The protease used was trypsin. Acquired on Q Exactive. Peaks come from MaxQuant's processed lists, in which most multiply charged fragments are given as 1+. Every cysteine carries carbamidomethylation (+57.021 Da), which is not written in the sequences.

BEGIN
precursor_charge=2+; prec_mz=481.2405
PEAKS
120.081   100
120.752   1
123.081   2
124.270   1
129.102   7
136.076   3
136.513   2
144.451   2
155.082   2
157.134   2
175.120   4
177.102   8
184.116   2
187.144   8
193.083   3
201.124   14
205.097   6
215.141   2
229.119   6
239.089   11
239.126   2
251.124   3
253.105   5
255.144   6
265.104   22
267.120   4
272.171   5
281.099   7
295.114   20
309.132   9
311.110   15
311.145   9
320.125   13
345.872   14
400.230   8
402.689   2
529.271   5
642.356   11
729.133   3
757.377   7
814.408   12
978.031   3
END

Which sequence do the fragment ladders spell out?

The precursor is at m/z 481.2405, its charge is 2+, and its neutral mass is 960.466 Da.

From the C-terminus, the y series, with water plus one proton (19.018) as its origin:
y1 175.120: +156.102 = R
y2 272.171: +97.051 = P
y3 400.230: +128.059 = Q
y4 529.271: +129.041 = E
y5 642.356: +113.085 = L/I
y6 757.377: +115.021 = D
y7 814.408: +57.031 = G
Delta mass, final y ion to intact peptide (MH+): 147.07 = F

Reading the b ions from the N-terminus, with a proton (1.007) as the start:
b2 205.097: +204.090 = a gap that may be F + G (this step gives no order)
b3 320.125: +115.028 = D

The match is the peptide FGDLEQPR. Its calculated mass is 960.466 Da. The ladders do not distinguish L from I.

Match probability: 99%
Ion assignments:
m/z 120.08: imm. F
m/z 175.12: y(1)
m/z 177.10: a(2)
m/z 201.12: internal-DL-CO
m/z 205.10: b(2)
m/z 229.12: internal-DL
m/z 255.14: y(2)-NH3
m/z 272.17: y(2)
m/z 320.13: b(3)
m/z 400.23: y(3)
m/z 529.27: y(4)
m/z 642.36: y(5)
m/z 757.38: y(6)
m/z 814.41: y(7)